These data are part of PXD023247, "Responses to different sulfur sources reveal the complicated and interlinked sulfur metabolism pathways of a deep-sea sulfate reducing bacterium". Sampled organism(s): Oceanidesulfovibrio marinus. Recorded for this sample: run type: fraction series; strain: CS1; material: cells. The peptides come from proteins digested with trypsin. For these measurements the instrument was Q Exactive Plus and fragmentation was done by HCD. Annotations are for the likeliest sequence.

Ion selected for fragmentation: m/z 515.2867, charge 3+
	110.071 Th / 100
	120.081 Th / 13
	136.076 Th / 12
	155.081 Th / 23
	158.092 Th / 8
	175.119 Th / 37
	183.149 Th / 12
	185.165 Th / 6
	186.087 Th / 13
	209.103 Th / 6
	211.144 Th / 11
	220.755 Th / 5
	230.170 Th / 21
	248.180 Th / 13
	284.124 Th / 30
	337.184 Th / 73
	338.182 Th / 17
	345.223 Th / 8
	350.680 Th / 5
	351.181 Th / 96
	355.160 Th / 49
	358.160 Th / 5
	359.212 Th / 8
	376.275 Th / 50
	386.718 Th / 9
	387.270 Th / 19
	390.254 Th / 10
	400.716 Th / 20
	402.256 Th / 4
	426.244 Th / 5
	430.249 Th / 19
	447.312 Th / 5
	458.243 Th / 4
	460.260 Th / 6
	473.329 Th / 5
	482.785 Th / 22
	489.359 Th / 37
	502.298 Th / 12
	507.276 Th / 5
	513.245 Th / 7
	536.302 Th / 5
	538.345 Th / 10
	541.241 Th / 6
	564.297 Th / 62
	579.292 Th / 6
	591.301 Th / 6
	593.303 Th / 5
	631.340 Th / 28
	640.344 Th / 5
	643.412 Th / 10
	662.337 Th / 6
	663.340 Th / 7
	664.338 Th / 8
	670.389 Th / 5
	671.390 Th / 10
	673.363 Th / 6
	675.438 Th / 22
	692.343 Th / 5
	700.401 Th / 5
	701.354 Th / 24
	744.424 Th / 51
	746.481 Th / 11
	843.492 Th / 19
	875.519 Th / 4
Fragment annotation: 110.071 -> imm. H, 351.181 -> b_5++, 564.297 -> b_4, 744.424 -> y_6, 175.119 -> y_1, 631.340 -> y_5, 701.354 -> b_5, 230.170 -> tag ion, 400.716 -> b_6++, 843.492 -> y_7, 387.270 -> y_3, 502.298 -> y_4, 136.076 -> imm. Y, 158.092 -> y_1-NH3, 579.292 -> b_9++, 673.363 -> a_5, 358.160 -> internal IED, 507.276 -> b_3, 536.302 -> a_4
Likeliest peptide: [TMT6plex]-YGGGHVIEDLVR
Confidence: secure, 99%
Modifications: a TMT 6/10/11-plex tag on the N-terminus
Calculated monoisotopic mass: 1542.8357 Da
Precursor mass error: +1.6 ppm
Explained intensity: 47%
Bonds covered: 8 of 11
Source protein: Homocysteine biosynthesis enzyme sulfur-incorporation domain-containing protein (DQK91_03270, A0A6P1ZK58)
Protein's organism: Oceanidesulfovibrio marinus
Measured neutral mass: 1542.838 Da
Residues the ladder does not order: Y1-G3, L10-V11